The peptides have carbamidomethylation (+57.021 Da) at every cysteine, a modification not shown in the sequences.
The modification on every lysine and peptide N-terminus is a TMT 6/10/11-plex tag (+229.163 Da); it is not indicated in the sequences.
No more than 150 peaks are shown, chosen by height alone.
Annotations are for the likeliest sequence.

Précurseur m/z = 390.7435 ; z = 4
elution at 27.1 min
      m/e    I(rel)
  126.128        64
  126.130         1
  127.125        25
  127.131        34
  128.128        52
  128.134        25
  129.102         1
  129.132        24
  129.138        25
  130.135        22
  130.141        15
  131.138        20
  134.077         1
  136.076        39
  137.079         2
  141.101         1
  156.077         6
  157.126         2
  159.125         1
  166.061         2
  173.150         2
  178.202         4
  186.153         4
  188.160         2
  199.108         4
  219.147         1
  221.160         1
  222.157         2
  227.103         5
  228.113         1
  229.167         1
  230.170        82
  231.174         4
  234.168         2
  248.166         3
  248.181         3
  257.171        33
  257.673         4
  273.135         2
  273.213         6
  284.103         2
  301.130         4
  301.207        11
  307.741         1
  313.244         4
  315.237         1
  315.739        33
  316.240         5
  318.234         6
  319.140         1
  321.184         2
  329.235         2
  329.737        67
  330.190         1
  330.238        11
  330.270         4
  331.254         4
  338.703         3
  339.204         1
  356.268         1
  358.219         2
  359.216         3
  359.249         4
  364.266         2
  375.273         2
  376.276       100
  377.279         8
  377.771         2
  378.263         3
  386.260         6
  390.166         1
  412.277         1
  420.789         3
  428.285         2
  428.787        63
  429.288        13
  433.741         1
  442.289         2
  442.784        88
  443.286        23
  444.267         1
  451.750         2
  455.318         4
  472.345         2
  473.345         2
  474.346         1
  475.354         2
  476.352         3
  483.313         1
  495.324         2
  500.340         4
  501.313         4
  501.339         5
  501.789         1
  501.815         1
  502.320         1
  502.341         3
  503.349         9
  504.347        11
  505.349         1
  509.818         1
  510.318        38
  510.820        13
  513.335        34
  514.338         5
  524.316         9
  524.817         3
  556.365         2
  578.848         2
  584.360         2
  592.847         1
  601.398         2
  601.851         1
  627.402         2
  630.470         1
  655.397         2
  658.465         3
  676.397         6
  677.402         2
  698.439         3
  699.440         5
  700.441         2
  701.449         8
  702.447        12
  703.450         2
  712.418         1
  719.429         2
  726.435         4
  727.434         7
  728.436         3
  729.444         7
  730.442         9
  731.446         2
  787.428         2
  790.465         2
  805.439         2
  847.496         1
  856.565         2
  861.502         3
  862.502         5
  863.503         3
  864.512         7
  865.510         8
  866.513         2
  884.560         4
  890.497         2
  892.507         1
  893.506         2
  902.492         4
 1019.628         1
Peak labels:
376.276	y1+
513.335	y2+
257.171	y2++
676.397	y3+
338.703	y3++
805.439	y4+
902.492	y5+
451.750	y5++
301.207	b1+
658.465	b2+
329.737	b2++
378.263	b3++
884.560	b4+
442.784	b4++
524.316	b5++
592.847	b6++
359.249	y1-NH3+
495.324	y2-H2O+
330.190	y3-NH3++
787.428	y4-H2O+
273.213	a1+
630.470	a2+
856.565	a4+
199.108	PE-CO internal
227.103	PE internal
273.135	YH-CO internal
301.130	YH internal
390.166	PEY internal
455.318	KP internal
584.360	KPE internal
136.076	immonium Y
230.170	intact tag
126.128	tag reporter
126.130	tag reporter
127.125	tag reporter
127.131	tag reporter
128.128	tag reporter
128.134	tag reporter
129.132	tag reporter
129.138	tag reporter
130.135	tag reporter
130.141	tag reporter
131.138	tag reporter
137.079	immonium Y M+1
231.174	intact tag M+1
257.673	y2++ M+1
330.238	b2++ M+1
339.204	y3++ M+1
377.279	y1+ M+1
443.286	b4++ M+1
514.338	y2+ M+1
524.817	b5++ M+1
677.402	y3+ M+1
ID: AKPEYHK - confident, 99%
Modifications: only the fixed ones; Formula: C64[13C]12H121N14[15N]3O17; Calculated monoisotopic mass: 1558.9440 Da; Mass error: +0.6 ppm; Share of listed intensity explained: 68%; Bonds covered: 6 of 6; Protein: Vigilin (Hdlbp, Q8VDJ3); Position in protein: 734-740; Species: Mus musculus

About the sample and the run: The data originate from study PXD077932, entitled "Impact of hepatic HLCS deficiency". Source species: Mus musculus. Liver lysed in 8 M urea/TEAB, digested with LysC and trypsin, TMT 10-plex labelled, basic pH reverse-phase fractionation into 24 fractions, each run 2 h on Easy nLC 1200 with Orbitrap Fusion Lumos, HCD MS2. Sample conditions: run type: fraction series; material: liver; genotype: Hlcs floxed; time: 24 h fasted; tmt mix: eGFP-injected control and iCre-injected Hlcs liver knockout; fraction: 9. Proteolytic enzyme: trypsin. The peptide ions were fragmented by HCD; the mass spectrometer was Orbitrap Fusion Lumos.